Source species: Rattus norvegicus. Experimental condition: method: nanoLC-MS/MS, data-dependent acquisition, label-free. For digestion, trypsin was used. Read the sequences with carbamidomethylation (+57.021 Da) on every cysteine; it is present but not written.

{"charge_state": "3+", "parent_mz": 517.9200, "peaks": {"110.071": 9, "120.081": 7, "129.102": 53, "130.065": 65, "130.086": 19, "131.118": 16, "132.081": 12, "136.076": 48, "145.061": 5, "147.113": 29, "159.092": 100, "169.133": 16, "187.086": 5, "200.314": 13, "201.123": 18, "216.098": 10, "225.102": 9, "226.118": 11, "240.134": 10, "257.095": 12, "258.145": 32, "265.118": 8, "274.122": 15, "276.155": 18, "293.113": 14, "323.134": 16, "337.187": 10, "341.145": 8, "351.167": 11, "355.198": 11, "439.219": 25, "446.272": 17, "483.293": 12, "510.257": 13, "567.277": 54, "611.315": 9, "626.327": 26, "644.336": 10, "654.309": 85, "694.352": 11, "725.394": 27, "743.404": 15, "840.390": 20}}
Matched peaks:
159.092	immonium W
654.309	y6
567.277	y5
129.102	y1-18
136.076	immonium Y
258.145	y2-18
147.113	y1
439.219	y3
840.390	y7
130.086	y1-17
276.155	y2
293.113	int. YE
510.257	y4
355.198	int. PVGT
694.352	b7-18
216.098	int. SGA
611.315	b6
265.118	int. YE-28
341.145	b3-17
145.061	int. SG
Plausible peptides:
* DNKPVGTWSGAYEK: almost certain
PTMs: none; Calculated monoisotopic mass: 1550.7365 Da; Error: +1.1 ppm; Explained intensity: 61%; Protein: Placenta-expressed transcript 1 protein (Plet1, Q5HZW7); Protein's organism: Rattus norvegicus; Precursor neutral mass: 1550.738 Da; Order not fixed by the main ion series: D1-G6